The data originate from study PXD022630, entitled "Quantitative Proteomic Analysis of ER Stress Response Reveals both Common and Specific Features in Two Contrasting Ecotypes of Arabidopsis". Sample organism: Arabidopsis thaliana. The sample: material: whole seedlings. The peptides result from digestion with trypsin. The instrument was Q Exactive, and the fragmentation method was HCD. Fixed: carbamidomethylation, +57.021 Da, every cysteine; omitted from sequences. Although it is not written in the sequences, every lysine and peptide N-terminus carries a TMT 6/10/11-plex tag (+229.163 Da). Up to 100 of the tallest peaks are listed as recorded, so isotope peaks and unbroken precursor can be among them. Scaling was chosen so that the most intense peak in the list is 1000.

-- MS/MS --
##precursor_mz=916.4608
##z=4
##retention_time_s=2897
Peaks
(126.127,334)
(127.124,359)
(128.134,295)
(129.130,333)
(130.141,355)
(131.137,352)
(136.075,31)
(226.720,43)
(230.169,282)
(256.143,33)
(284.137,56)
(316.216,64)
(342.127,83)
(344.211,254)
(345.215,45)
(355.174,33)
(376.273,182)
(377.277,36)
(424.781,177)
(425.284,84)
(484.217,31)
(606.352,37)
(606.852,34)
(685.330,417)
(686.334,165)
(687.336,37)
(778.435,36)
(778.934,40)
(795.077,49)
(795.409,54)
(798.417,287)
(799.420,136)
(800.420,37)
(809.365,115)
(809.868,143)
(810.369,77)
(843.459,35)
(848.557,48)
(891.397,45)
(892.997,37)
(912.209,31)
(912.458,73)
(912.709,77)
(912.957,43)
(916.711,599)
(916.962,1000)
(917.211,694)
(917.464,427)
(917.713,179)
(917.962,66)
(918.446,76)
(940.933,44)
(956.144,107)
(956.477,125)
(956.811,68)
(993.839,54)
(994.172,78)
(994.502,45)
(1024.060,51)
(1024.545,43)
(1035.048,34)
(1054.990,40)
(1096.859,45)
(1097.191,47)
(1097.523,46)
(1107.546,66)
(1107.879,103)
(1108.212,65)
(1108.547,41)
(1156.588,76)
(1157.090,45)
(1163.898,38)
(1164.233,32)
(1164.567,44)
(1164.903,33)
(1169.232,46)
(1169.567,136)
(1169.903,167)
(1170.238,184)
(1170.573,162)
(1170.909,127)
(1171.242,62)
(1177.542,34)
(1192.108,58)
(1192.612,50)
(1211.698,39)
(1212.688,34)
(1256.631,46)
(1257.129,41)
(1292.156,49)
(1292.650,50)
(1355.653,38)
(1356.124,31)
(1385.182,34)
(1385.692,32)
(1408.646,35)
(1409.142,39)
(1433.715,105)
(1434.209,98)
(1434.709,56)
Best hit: NPEDIPWAEAGADYVVESTGVFTDKDK + a sodium ion in place of a proton (+21.982 Da) (site open)
Estimated confidence: 90%
Alternative assignments: none in contention
Neutral mass: 3661.814 Da
Peak annotations: reporter (126.127); reporter (127.124); reporter (128.134); reporter (129.130); reporter (130.141); reporter (131.137); imm(Y) (136.075); whole tag (230.169); a1 (316.216); int(PED) (342.127); b1 (344.211); b1 M+1 (345.215); int(PWA) (355.174); y1 (376.273); y1 M+1 (377.277); y3 2+ (424.781); y3 2+ M+1 (425.284); int(PWAE) (484.217); y6 2+ (606.352); y6 2+ M+1 (606.852); b4 (685.330); b4 M+1 (686.334); b4 M+2 (687.336); y10 2+ (778.435); y10 2+ M+1 (778.934); b5 (798.417); b5 M+1 (799.420); b5 M+2 (800.420); y3 (848.557); prec-NH3 4+ (912.209); prec-NH3 4+ M+1 (912.458); prec-NH3 4+ M+2 (912.709); prec-NH3 4+ M+3 (912.957); y6 (1211.698); y6 M+1 (1212.688)